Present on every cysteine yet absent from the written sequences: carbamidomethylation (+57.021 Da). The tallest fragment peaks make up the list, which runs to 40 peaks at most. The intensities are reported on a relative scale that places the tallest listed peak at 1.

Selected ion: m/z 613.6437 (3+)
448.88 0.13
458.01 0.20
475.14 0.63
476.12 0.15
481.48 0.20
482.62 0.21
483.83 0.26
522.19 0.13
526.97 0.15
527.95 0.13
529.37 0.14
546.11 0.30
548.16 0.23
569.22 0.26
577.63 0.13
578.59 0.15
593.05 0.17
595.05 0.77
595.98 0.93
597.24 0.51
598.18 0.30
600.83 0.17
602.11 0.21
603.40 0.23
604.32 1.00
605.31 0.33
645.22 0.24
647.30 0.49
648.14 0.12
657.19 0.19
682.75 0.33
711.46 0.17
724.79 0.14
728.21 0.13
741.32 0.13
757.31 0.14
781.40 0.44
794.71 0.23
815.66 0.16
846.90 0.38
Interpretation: SYEFPGDEVAVVAGSALK
Estimated probability: 0.90
Elemental formula: C83H127N19O28 | Theoretical neutral mass: 1837.9098 Da | Mass error: -0.3 ppm | Explained intensity: 34% | Cleavages seen: 9 of 17 | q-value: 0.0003 | Protein match: Elongation factor Tu (KP509_10G078000, A0A8T2TYX6) | Location: 229-246 | Taxon: Ceratopteris richardii | Residues whose order the peaks leave open: S1-Y2, E3-F4, P5-D7, E8-A10, S15-L17
Assignments: 475.14 y5; 546.11 y6; 645.22 y7; 522.19 y11(2+); 794.71 y16(2+); 526.97 b4; 548.16 b10(2+); 647.30 b12(2+); 682.75 b13(2+); 711.46 b14(2+); 846.90 b17(2+); 781.40 b16-H2O(2+); 476.12 y5 13C

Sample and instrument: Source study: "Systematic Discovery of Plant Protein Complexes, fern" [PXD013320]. The origin of the sample is Ceratopteris richardii. Recorded for this sample: run type: fraction series; material: frond extract; extract: native extract, size exclusion chromatography. The protease used was trypsin. Recorded on Orbitrap Fusion. The fragment scans are low resolution (about ±0.5 m/z).